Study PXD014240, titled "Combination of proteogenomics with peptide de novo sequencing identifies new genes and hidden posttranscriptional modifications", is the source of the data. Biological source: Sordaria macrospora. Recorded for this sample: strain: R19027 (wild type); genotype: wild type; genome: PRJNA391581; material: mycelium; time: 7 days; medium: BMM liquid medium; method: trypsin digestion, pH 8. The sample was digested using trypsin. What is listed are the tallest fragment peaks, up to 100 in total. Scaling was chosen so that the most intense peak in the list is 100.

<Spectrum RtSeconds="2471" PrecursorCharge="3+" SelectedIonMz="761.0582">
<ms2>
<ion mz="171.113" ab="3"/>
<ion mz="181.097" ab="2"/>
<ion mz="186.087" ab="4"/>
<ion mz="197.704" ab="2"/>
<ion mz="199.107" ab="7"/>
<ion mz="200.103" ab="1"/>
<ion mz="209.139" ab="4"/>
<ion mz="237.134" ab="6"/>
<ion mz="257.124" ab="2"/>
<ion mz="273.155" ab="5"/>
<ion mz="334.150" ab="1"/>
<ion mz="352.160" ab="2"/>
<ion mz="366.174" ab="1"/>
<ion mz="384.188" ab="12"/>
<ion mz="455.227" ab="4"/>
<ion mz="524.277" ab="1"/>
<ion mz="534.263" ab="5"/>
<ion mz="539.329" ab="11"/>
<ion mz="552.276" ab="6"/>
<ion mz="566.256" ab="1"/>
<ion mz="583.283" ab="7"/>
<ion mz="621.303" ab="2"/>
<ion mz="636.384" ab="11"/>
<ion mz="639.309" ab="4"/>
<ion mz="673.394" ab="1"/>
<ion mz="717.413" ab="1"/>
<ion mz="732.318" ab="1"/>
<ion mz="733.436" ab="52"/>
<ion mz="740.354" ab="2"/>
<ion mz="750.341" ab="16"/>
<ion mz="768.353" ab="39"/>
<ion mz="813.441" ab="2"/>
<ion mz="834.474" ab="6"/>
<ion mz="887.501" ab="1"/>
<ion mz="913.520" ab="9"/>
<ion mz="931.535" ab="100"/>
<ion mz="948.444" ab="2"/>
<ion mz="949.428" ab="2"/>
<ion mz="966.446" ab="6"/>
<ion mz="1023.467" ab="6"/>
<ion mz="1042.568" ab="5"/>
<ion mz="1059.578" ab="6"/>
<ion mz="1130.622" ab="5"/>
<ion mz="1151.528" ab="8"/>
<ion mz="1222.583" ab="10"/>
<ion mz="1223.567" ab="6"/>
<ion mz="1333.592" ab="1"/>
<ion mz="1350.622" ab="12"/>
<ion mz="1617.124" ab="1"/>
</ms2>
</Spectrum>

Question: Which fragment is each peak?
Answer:
539.33,y5
636.38,y6
733.44,y7
834.47,y8
931.54,y9
1059.58,y10
1130.62,y11
237.13,b2
352.16,b3
552.28,b5
639.31,b6
768.35,b7
966.45,b9
1023.47,b10
1151.53,b11
1222.58,b12
1350.62,b13
913.52,y9-H2O
1042.57,y10-NH3
334.15,b3-H2O
534.26,b5-H2O
621.30,b6-H2O
750.34,b7-H2O
948.44,b9-H2O
1333.59,b13-NH3
209.14,a2
524.28,a5
740.35,a7
171.11,int. PT-CO
181.10,int. PT-H2O
186.09,int. GQ
199.11,int. PT
200.10,int. QA
257.12,int. GQA
384.19,int. PTGQ
455.23,int. PTGQA
583.28,int. PTGQAQ

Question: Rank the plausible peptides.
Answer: HVDSLSEPTGQAQPTPPPGPLR
Conf.: high
Also possible: none found

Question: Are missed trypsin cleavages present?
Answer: None.

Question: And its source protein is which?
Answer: MON2 protein (SMACR_03354, A0A8S8ZKV0), residues 777 to 798.